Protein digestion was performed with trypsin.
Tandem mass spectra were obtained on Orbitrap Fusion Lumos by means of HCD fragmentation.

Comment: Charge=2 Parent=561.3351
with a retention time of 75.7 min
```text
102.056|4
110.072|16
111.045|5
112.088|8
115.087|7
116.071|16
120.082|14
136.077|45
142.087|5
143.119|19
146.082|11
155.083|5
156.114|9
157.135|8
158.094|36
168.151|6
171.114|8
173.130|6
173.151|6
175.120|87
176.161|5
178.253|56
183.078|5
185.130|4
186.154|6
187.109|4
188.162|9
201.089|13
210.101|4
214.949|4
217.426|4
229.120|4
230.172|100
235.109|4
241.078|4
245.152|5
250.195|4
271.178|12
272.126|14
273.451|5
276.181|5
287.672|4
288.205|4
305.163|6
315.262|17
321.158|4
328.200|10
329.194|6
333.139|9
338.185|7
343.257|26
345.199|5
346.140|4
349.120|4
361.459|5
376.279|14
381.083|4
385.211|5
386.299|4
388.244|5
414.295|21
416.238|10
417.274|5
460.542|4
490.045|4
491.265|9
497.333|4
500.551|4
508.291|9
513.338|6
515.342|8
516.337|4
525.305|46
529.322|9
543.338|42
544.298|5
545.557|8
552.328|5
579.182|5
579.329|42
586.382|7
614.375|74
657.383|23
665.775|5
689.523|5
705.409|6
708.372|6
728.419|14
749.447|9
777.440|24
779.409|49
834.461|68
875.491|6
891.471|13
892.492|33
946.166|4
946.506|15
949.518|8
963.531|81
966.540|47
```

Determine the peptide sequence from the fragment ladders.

The 2+ precursor ion, m/z 561.3351, has neutral mass 1120.656 Da.

The y ions, taken from the C-terminus, build up from water plus a proton (19.018):
y1 175.120: +156.102 = R
y2 288.205: +113.085 = L/I
y4 508.291: +220.086 = perhaps G + Y (order unknown)
y5 579.329: +71.038 = A
y6 708.372: +129.043 = E
y7 779.409: +71.037 = A
Beyond the last y ion, up to the whole peptide (MH+): 342.25 = L/I with the terminal +229.16

b-ion series, N-terminus onward, starting at 1.007 (a proton):
b1 343.257: +342.250 = L/I with the terminal +229.16
b2 414.295: +71.038 = A
b3 543.338: +129.043 = E
b4 614.375: +71.037 = A
b5 777.440: +163.065 = Y
b6 834.461: +57.021 = G
From the last b ion up to MH+ less water: 269.19 = perhaps L/I + R (order unknown)

Match = [TMT6plex]-IAEAYGIR, mass (calc.) = 1120.644 Da. Telling L from I takes more than these masses.

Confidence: 0.99
What each peak is: [(102.06, "Imm-E"), (112.09, "Imm-R-NH3"), (136.08, "Imm-Y"), (143.12, "int(GI-CO)"), (158.09, "y1-NH3"), (171.11, "int(GI)"), (175.12, "y1"), (183.08, "int(AE-H2O)"), (201.09, "int(AE)"), (230.17, "intact tag"), (235.11, "int(AY)"), (271.18, "y2-NH3"), (272.13, "int(AEA)"), (288.21, "y2"), (315.26, "a1"), (328.20, "y3-NH3"), (343.26, "b1"), (386.30, "a2"), (414.30, "b2"), (491.27, "y4-NH3"), (508.29, "y4"), (515.34, "a3"), (543.34, "b3"), (552.33, "precursor-H2O^2+"), (579.33, "y5"), (586.38, "a4"), (614.38, "b4"), (708.37, "y6"), (749.45, "a5"), (777.44, "b5"), (779.41, "y7"), (834.46, "b6")]